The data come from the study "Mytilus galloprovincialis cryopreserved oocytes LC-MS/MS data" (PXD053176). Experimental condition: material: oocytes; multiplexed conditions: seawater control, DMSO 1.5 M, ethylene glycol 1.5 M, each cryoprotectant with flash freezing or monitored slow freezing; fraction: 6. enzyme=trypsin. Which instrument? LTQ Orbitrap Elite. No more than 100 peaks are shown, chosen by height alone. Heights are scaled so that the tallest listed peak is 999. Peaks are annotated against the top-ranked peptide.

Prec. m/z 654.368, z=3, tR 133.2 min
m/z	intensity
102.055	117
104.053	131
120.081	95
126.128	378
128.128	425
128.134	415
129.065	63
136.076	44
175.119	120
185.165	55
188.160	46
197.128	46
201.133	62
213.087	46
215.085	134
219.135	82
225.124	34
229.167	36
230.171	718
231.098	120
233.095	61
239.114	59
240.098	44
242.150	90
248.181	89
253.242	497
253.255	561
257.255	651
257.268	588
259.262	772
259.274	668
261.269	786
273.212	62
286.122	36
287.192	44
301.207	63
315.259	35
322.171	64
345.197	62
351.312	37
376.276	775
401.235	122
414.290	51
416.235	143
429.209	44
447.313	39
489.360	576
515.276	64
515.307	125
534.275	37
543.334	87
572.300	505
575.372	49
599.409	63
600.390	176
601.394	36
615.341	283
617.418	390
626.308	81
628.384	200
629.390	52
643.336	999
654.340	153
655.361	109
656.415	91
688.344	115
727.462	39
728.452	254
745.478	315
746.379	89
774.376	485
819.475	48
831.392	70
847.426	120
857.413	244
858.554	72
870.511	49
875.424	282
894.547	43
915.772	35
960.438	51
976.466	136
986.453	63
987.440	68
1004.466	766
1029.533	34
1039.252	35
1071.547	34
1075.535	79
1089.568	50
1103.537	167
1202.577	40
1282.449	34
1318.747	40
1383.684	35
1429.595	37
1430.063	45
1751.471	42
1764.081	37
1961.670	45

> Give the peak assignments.
  102.055 immonium E
  104.053 immonium M
  126.128 tag reporter
  128.128 tag reporter
  128.134 tag reporter
  129.065 internal GA
  213.087 internal TE-H2O
  215.085 internal MT-H2O
  230.171 tag ion
  231.098 internal TE
  233.095 internal MT
  242.150 internal IQ
  287.192 b1
  376.276 y1
  401.235 b2
  489.360 y2
  515.276 b3
  572.300 b4
  599.409 y3-H2O
  600.390 y3-NH3
  601.394 y3-NH3 M+1
  615.341 a5
  617.418 y3
  626.308 b5-NH3
  643.336 b5
  727.462 y4-H2O
  728.452 y4-NH3
  745.478 y4
  746.379 a6
  774.376 b6
  847.426 a7
  857.413 b7-H2O
  858.554 y5
  875.424 b7
  976.466 a8
  986.453 b8-H2O
  987.440 b8-NH3
  1004.466 b8
  1075.535 a9
  1103.537 b9

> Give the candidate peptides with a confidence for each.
{"(tmt)-GNNGAMTEVIQQLK(tmt)": 0.99}

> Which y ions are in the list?
y1, y2, y3, y4 and y5.

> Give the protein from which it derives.
Vitellogenin domain-containing protein (MGAL_10B068583, A0A8B6DJL7), residues 135 to 148.

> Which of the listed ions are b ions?
b1, b2, b3, b4, b5, b6, b7, b8 and b9.

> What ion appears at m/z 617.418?
Ion y3 is the peak at m/z 617.418: the last 3 residues (QLK), charge 1+.